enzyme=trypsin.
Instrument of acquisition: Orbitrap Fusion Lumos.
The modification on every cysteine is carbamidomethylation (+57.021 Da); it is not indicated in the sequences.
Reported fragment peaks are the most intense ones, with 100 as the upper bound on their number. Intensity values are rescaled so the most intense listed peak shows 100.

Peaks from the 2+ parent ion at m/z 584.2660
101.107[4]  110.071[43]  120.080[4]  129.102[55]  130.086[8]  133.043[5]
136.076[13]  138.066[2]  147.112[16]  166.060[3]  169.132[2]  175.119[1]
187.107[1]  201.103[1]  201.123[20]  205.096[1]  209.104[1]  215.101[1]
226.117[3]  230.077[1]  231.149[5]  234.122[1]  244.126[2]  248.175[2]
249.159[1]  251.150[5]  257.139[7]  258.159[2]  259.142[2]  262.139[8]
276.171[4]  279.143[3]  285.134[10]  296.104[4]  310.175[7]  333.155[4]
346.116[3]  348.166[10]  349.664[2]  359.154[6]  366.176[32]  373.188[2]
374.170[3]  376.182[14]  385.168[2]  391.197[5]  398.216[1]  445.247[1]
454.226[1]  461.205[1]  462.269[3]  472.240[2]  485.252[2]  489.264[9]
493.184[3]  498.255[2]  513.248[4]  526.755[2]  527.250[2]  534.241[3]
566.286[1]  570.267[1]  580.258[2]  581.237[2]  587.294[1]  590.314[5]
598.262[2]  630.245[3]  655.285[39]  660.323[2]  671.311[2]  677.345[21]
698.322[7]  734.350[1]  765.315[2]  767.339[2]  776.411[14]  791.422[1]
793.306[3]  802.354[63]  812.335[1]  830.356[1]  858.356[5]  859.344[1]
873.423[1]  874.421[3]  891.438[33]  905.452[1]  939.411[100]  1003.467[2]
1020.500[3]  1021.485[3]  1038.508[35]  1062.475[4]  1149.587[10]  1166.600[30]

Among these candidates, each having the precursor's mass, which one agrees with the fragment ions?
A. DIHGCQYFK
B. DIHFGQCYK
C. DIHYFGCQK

DIHFGQCYK, choice B. b and y ions matched in the spectrum: 5 for A, 13 for B and 5 for C.

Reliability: 99%
What each peak is: 101.107 -> imm(K), 110.071 -> imm(H), 120.080 -> imm(F), 129.102 -> y1-H2O, 130.086 -> y1-NH3, 133.043 -> imm(C(cam)), 136.076 -> imm(Y), 147.112 -> y1, 201.123 -> a2, 205.096 -> internal FG, 251.150 -> internal IH, 257.139 -> internal HF-CO, 285.134 -> internal HF, 310.175 -> y2, 333.155 -> internal FGQ, 346.116 -> internal GQC, 348.166 -> b3-H2O, 349.664 -> b6(2+), 366.176 -> b3, 398.216 -> internal IHF, 485.252 -> a4, 493.184 -> internal FGQC, 513.248 -> b4, 526.755 -> y8(2+), 570.267 -> b5, 581.237 -> y4-NH3, 598.262 -> y4, 655.285 -> y5, 698.322 -> b6, 802.354 -> y6, 830.356 -> a7, 858.356 -> b7, 939.411 -> y7